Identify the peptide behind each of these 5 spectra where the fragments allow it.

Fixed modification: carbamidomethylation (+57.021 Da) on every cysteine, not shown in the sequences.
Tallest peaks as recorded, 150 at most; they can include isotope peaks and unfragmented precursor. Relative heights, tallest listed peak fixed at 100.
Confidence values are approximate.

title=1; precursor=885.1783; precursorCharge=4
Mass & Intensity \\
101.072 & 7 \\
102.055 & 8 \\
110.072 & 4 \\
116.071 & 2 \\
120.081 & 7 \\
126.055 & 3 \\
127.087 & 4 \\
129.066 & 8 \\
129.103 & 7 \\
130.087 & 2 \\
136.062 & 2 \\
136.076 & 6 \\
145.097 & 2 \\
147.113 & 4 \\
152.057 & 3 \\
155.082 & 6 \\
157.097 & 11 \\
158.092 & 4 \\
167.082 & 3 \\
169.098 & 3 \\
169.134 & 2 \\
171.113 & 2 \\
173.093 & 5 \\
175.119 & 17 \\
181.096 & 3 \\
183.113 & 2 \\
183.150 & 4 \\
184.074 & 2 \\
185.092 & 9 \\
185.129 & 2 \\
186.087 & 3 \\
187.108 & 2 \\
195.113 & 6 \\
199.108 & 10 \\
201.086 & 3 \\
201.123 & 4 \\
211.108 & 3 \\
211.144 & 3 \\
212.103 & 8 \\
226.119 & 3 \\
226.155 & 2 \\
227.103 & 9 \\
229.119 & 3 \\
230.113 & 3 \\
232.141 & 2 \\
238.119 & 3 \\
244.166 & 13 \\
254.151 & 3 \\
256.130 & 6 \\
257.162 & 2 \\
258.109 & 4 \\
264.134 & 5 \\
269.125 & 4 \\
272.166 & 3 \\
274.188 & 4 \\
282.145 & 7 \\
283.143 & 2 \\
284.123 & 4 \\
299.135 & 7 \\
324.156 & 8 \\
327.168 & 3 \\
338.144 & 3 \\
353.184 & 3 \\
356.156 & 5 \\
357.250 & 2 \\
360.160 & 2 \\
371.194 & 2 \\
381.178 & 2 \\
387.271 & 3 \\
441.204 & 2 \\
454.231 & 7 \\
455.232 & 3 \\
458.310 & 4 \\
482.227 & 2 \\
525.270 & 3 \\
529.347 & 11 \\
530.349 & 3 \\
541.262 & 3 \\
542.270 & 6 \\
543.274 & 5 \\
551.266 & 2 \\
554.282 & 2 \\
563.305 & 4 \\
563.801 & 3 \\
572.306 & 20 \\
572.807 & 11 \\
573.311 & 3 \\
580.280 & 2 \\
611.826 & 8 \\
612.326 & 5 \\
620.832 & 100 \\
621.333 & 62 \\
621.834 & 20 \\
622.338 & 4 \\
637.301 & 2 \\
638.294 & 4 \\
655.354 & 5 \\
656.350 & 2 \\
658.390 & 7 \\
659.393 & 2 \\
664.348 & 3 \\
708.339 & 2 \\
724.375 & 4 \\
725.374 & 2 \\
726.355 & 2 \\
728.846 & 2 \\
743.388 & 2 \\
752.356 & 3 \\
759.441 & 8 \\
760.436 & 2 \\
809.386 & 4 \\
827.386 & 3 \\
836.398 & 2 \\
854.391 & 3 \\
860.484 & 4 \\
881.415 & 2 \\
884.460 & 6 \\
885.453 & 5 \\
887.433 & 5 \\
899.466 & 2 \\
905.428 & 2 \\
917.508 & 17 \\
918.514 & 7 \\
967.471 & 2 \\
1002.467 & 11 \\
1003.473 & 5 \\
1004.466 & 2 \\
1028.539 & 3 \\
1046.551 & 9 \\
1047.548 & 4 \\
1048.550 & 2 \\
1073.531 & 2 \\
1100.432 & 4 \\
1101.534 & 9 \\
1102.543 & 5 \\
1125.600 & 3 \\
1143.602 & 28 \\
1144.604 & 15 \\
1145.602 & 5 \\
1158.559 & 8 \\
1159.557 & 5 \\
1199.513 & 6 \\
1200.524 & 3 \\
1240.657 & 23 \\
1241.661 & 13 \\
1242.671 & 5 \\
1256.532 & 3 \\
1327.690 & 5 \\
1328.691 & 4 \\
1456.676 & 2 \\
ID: unassigned
Observed mass: 3536.684 Da

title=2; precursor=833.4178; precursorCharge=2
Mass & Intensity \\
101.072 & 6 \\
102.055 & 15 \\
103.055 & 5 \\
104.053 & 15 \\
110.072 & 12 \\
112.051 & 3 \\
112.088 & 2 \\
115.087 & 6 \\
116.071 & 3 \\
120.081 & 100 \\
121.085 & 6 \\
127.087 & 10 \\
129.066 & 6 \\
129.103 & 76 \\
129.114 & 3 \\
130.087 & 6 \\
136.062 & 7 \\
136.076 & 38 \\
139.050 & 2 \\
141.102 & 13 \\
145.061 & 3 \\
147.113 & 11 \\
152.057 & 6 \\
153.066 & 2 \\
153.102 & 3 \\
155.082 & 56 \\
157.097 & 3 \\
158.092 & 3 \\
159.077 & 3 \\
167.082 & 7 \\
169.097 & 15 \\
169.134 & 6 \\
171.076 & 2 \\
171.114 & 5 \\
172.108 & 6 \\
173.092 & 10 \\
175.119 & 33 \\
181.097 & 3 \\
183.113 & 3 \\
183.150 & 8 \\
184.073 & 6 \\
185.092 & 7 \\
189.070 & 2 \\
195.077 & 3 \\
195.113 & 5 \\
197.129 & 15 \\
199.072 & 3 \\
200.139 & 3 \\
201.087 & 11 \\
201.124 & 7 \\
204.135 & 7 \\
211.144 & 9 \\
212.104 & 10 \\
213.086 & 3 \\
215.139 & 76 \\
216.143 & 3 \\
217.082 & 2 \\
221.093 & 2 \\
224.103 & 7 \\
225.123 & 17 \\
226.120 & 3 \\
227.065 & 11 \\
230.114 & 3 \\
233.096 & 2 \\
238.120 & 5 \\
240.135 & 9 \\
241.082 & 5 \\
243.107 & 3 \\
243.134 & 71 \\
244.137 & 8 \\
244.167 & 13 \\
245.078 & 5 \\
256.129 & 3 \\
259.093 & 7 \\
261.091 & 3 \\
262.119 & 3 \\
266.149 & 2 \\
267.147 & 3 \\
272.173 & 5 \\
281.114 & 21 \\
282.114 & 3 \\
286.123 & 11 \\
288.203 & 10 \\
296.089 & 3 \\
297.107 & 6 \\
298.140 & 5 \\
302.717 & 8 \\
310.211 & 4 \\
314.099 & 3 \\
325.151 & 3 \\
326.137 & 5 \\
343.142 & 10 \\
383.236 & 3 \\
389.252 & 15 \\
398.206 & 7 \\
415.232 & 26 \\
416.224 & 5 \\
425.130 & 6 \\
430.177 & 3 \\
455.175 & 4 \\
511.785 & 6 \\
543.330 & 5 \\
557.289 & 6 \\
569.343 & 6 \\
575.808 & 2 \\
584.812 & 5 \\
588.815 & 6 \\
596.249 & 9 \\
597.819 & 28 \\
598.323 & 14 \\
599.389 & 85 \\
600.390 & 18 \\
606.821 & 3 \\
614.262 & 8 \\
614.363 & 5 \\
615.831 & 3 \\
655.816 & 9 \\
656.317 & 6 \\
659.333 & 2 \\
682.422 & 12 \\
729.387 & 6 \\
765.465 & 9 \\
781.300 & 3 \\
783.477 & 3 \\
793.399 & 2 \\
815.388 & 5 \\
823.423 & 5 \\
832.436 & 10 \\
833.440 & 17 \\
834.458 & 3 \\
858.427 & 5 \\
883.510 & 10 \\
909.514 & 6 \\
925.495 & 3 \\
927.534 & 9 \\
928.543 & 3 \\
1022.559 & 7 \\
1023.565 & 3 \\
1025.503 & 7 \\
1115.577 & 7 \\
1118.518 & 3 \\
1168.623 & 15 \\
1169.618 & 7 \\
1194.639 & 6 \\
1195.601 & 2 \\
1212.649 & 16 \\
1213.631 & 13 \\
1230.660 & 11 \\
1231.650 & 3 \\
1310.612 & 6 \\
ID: ELIPGMGSTT[Phospho]PITIR
Match confidence: moderate
Could also be: ELIPGMGS[Phospho]TTPITIR, very weak; ELIPGMGST[Phospho]TPITIR, very weak
Observed mass: 1664.821 Da
Fragment assignments (first sequence): a1 at 102.055, Imm-M at 104.053, Imm-R-NH3 at 112.088, Imm-R at 129.114, y1-NH3 at 158.092, y1 at 175.119, a2 at 215.139, a2 M+1 at 216.143, b2-H2O at 225.123, b2 at 243.134, b2 M+1 at 244.137, int. PGM at 286.123, y2 at 288.203, int. PGMG at 343.142, y3 at 389.252, int. PGMGS at 430.177, y5 at 599.389, y5 M+1 at 600.390, y12-H3PO4++ at 606.821, y12++ at 655.816, y12++ M+1 at 656.317, y6-H3PO4 at 682.422, y7-H3PO4 at 783.477, y9-H3PO4 at 927.534, y9-H3PO4 M+1 at 928.543, y9 at 1025.503, y11-H3PO4 at 1115.577, y12-H3PO4 at 1212.649, y12 at 1310.612

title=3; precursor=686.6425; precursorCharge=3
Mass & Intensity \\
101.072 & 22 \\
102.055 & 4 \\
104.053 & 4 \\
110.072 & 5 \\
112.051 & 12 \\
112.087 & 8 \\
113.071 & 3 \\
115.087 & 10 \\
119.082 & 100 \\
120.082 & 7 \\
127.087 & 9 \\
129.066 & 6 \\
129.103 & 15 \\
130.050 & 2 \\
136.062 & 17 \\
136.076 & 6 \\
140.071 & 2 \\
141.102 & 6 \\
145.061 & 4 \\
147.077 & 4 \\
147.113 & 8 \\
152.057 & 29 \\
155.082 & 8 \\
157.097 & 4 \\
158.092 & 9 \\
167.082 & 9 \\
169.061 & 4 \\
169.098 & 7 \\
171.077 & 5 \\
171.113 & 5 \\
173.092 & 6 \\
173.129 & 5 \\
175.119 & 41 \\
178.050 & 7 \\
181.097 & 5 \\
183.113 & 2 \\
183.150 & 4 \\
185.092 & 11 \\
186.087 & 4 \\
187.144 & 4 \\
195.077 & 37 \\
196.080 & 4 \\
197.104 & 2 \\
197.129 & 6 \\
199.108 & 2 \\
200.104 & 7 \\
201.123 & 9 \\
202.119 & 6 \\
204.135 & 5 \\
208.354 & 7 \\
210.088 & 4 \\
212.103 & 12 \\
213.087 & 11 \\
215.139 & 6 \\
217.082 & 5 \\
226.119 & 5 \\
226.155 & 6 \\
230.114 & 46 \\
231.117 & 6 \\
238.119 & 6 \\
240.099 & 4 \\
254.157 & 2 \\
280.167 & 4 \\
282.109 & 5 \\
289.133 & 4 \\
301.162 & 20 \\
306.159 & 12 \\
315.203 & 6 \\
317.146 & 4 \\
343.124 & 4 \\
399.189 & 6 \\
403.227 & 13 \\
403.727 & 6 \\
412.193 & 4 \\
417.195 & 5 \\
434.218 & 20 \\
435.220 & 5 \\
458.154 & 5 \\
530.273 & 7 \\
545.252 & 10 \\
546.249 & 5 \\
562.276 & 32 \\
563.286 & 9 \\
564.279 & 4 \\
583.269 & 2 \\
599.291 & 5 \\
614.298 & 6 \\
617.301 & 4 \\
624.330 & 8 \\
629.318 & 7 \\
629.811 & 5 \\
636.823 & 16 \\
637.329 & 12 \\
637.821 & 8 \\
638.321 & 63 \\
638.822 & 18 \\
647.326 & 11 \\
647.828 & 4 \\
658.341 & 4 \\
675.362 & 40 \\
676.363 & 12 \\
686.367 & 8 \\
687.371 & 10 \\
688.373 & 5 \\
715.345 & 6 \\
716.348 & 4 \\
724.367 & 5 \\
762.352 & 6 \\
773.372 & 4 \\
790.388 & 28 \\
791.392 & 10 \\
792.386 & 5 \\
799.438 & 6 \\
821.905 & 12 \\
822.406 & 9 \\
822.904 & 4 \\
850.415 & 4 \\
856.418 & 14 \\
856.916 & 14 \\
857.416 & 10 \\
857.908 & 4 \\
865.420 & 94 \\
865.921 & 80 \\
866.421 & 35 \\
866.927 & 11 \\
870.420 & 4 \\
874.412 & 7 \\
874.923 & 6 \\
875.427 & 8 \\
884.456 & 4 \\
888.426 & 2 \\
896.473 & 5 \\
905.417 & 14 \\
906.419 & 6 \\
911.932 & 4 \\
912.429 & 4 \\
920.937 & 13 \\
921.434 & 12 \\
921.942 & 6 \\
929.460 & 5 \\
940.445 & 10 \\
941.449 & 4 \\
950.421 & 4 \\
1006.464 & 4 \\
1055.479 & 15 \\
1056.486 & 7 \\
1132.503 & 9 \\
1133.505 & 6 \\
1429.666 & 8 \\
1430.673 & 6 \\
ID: unknown
Observed mass: 2056.906 Da

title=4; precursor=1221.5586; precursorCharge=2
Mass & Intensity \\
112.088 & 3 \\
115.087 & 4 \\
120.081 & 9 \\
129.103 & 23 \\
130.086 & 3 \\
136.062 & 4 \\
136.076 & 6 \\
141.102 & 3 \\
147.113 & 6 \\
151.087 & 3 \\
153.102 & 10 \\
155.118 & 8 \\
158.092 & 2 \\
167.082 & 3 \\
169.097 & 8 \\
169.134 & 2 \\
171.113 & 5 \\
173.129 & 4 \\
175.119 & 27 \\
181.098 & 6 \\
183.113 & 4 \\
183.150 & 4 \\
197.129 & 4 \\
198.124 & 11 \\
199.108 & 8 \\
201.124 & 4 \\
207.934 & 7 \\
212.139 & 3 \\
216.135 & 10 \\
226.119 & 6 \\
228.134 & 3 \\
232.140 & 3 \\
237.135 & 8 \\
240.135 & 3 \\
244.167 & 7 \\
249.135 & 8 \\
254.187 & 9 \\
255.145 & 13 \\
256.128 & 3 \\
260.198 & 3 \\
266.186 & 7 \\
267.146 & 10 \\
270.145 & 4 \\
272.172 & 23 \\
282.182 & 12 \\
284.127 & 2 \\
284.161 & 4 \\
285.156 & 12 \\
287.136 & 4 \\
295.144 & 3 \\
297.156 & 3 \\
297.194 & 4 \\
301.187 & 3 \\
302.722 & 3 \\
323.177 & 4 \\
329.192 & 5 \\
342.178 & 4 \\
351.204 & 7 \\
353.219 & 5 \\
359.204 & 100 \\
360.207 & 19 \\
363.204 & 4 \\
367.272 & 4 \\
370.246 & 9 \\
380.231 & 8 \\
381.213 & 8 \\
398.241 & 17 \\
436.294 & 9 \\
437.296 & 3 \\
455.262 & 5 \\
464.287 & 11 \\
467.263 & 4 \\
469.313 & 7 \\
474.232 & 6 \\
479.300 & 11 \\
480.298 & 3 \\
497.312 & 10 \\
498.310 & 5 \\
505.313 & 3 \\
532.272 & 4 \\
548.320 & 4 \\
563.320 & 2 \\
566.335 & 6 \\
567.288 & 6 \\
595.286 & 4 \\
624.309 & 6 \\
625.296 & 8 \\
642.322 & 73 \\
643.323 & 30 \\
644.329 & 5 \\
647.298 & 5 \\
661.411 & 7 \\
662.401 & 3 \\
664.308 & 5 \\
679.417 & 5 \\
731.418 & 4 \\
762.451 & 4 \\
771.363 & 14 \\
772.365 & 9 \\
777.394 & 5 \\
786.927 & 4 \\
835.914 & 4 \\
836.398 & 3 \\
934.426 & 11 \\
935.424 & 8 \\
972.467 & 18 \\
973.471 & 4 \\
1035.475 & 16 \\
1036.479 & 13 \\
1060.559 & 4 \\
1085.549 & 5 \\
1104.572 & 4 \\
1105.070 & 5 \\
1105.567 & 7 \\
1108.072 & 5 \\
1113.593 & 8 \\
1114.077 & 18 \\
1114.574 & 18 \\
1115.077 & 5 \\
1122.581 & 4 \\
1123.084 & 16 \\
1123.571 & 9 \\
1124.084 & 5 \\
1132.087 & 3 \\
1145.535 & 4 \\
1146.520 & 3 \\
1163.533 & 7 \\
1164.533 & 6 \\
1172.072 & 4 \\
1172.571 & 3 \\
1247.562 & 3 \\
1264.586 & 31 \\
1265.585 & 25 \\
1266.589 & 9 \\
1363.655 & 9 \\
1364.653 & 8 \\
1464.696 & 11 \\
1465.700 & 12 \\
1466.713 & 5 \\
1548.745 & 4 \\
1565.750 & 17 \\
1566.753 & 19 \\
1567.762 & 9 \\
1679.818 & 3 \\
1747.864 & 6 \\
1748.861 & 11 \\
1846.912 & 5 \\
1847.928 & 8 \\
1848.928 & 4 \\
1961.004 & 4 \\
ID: no confident match
Observed mass: 2441.103 Da

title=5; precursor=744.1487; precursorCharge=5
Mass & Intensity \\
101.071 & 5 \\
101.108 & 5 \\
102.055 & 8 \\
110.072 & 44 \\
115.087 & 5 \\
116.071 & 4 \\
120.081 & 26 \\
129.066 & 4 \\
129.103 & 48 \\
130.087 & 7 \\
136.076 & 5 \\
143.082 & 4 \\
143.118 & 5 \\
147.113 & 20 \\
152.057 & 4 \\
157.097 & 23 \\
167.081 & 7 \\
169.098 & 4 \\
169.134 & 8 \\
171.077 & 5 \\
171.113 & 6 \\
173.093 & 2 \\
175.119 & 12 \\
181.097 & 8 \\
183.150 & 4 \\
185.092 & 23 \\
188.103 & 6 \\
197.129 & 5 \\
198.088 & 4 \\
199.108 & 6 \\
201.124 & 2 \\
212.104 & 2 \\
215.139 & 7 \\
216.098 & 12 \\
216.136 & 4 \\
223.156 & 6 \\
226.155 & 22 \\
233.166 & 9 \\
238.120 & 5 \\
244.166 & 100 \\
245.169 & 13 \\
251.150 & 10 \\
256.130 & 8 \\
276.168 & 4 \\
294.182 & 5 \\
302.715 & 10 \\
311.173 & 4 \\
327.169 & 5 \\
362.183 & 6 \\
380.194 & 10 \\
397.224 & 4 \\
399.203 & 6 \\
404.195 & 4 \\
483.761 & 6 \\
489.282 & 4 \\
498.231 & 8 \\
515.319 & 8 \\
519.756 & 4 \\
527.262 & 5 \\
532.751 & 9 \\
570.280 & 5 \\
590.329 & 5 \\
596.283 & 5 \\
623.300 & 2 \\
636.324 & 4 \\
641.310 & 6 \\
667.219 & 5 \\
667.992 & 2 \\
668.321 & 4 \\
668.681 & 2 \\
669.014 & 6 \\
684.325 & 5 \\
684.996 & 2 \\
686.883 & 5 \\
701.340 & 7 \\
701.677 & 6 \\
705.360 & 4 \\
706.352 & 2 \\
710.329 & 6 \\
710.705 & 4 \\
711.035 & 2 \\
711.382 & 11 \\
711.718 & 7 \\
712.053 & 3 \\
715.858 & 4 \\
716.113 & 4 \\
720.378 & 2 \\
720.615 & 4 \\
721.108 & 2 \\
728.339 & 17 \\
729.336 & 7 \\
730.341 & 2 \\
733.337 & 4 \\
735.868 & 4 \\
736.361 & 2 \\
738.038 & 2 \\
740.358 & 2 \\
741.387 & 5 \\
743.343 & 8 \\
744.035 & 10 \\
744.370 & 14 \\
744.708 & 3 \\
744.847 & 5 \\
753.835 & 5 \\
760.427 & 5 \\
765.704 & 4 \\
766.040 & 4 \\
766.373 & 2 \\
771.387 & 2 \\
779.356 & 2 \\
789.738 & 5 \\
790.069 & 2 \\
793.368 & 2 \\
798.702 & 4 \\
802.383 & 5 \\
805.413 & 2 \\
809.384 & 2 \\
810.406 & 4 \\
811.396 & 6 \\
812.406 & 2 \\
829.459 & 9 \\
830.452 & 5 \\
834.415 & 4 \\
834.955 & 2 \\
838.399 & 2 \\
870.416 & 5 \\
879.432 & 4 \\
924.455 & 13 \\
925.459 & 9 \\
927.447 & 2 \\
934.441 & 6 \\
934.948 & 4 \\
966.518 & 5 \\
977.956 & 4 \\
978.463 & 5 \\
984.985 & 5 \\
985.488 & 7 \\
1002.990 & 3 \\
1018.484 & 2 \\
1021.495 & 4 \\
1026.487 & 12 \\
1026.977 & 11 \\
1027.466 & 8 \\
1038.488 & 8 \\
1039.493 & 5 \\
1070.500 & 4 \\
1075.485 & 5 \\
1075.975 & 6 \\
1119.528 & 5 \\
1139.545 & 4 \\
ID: not identified
Observed mass: 3715.707 Da

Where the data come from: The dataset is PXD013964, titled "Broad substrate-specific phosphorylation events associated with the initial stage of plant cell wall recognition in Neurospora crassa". Species: Neurospora crassa. Instrument: Q Exactive.